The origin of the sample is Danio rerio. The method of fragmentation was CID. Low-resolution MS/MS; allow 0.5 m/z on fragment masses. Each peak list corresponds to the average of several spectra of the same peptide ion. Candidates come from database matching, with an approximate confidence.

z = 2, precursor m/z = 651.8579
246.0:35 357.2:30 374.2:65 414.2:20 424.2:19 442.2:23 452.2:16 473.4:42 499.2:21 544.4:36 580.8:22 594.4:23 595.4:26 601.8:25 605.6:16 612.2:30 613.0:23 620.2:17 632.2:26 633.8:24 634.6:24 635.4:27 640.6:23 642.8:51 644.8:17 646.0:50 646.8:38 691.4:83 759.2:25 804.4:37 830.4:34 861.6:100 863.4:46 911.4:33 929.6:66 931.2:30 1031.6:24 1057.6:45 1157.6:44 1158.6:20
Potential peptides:
* AAEGLGIM[+15.9949]AVQVK (99%)
Formula: C56H99N15O18S
Theoretical neutral mass: 1301.7013 Da
Cleavages seen: 9 of 12
Peak assignments:
246.0 35 y2+
357.2 30 unknown
374.2 65 y3+
414.2 20 a5+
424.2 19 b5-H2O+
442.2 23 b5+
452.2 16 unknown
473.4 42 y4+
499.2 21 b6+
544.4 36 y5+
580.8 22 y11++
594.4 23 b7-H2O+
595.4 26 unknown
601.8 25 unknown
605.6 16 unknown
612.2 30 b7+
613.0 23 unknown
620.2 17 unknown
632.2 26 unknown
633.8 24 unknown
634.6 24 unknown
635.4 27 unknown
640.6 23 unknown
642.8 51 precursor-H2O++
644.8 17 unknown
646.0 50 unknown
646.8 38 unknown
691.4 83 y6+
759.2 25 b8+
804.4 37 y7+
830.4 34 b9+
861.6 100 y8+
863.4 46 unknown
911.4 33 b10-H2O+
929.6 66 b10+
931.2 30 unknown
1031.6 24 y10+
1057.6 45 b11+
1157.6 44 unknown
1158.6 20 unknown